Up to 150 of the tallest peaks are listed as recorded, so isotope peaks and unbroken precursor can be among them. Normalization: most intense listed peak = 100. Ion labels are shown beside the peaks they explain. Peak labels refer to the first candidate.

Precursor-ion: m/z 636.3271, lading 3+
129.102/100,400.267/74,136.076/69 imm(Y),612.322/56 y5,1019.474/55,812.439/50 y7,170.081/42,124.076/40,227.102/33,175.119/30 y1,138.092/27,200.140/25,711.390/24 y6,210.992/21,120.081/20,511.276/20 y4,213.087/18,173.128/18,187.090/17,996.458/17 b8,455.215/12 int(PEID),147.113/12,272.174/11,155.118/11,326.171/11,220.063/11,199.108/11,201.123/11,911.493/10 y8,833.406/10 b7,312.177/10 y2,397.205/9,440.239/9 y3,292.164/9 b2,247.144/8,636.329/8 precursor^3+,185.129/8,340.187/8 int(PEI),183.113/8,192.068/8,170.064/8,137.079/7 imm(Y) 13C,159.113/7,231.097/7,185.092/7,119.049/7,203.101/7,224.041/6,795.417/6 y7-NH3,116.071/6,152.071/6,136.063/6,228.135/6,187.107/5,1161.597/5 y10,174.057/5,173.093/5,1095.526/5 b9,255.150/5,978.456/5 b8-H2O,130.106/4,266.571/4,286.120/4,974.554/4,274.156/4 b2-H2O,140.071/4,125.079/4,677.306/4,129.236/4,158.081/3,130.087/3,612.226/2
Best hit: KYPEIDSYVTVTAQHR
Probability correct: 99%
Mods: none
Error: +0.5 ppm
Cleavages seen: 11 of 15
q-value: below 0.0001
Source protein: UDP-N-acetylglucosamine 2-epimerase (mnaA, P39131)
Taxon: Bacillus subtilis
Observed mass: 1905.959 Da
Residues whose order the peaks leave open: K1-Y2, P3-D6

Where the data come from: Organism: Bacillus subtilis subsp. subtilis str. 168. Enzyme: trypsin. Instrument: Q Exactive.